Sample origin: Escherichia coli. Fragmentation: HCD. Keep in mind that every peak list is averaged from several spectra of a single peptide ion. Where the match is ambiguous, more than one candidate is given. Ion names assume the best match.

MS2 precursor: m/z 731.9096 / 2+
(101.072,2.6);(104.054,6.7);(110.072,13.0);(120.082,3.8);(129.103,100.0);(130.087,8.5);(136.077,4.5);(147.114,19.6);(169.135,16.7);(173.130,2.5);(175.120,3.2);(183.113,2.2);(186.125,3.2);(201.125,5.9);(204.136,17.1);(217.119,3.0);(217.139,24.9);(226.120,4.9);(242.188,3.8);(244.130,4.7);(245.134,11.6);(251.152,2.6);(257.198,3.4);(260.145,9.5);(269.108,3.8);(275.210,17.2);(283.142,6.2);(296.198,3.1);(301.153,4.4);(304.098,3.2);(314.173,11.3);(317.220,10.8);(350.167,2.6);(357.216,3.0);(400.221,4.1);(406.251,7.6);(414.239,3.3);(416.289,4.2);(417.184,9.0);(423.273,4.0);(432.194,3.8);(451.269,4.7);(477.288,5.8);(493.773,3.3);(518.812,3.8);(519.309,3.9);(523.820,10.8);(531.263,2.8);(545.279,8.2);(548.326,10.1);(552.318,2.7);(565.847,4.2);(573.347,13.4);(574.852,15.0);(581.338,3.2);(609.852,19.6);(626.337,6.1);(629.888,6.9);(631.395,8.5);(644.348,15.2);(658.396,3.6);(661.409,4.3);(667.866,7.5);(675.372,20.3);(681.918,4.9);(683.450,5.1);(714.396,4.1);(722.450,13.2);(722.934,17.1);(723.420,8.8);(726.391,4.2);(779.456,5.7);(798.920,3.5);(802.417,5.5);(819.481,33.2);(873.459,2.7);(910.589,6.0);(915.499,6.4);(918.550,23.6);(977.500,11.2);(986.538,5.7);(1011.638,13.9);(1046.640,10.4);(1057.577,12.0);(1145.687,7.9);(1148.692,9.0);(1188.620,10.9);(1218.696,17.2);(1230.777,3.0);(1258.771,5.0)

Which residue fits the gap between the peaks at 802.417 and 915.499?
The observed gap, 113.082, agrees with the residue mass of leucine or isoleucine (L/I), 113.084.

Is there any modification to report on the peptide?
No modification to report.

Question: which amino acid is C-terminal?
Lysine (K).

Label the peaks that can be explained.
104.054 -> imm. M; 129.103 -> y(1)-H2O+; 130.087 -> y(1)-NH3+; 147.114 -> y(1)+; 217.139 -> a(2)+; 244.130 -> int. DK; 245.134 -> b(2)+; 257.198 -> y(2)-H2O+; 260.145 -> int. MK; 275.210 -> y(2)+; 301.153 -> int. GDK; 304.098 -> int. MGD; 400.221 -> int. GDKV; 406.251 -> y(3)+; 417.184 -> b(4)+; 432.194 -> int. MGDK; 451.269 -> y(9)-NH3++; 477.288 -> y(4)+; 493.773 -> b(10)++; 545.279 -> b(5)+; 548.326 -> y(5)+; 581.338 -> y(11)++; 609.852 -> y(12)++; 626.337 -> b(6)-H2O+; 644.348 -> b(6)+; 661.409 -> y(6)+; 675.372 -> y(13)++; 802.417 -> b(8)+; 819.481 -> y(8)+; 915.499 -> b(9)+; 918.550 -> y(9)+; 986.538 -> b(10)+; 1046.640 -> y(10)+; 1057.577 -> b(11)+; 1188.620 -> b(12)+; 1218.696 -> y(12)+

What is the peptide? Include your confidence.
- LMGDKVSAIAAMKK (prob. 0.99)

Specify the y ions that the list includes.
y1, y2, y3, y4, y5, y6, y8, y9, y10, y11, y12 and y13.

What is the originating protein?
Biotin carboxylase (accC, P24182), residues 112 to 125.

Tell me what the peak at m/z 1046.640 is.
That peak, m/z 1046.640, is y(10)+: the last 10 residues (KVSAIAAMKK), charge 1+.